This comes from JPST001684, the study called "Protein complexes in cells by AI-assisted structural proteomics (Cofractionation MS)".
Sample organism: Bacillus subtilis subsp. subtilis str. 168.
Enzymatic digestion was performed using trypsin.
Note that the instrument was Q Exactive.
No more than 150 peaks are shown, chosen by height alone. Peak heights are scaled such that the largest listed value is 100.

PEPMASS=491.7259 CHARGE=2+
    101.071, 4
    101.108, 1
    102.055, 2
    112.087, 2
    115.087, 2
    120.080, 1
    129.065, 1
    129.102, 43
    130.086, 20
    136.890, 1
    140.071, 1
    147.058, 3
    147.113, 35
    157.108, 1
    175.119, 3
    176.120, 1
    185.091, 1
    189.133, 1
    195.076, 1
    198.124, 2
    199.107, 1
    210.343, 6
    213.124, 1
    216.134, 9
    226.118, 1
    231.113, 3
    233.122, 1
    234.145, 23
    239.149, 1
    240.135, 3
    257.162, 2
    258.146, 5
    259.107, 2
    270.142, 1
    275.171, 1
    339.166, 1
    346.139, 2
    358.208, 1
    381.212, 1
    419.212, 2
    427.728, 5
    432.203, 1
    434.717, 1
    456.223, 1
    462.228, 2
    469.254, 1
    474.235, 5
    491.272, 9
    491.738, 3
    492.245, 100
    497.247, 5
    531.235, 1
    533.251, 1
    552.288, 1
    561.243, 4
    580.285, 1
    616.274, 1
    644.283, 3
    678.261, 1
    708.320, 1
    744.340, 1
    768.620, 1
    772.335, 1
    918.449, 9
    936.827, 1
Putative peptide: RGM(ox)AEM(ox)QK
Confidence: very high, 99%
Mods: oxidation on M3 and oxidation on M6
Elemental formula: C37H67N13O14S2
Calculated mass: 981.4372 Da
Cleavages seen: 4 of 7
Protein match: Pyridoxal 5'-phosphate synthase subunit PdxS (pdxS, P37527)
Residues: 11-18
Ion assignments:
101.071,immonium Q
101.108,immonium K
102.055,immonium E
112.087,immonium R-NH3
129.102,y1-H2O
130.086,y1-NH3
147.113,y1
257.162,y2-H2O
258.146,y2-NH3
275.171,y2
358.208,y3-CH4SO
432.203,b4
497.247,b5-CH4SO
533.251,a5
561.243,b5
644.283,b6-CH4SO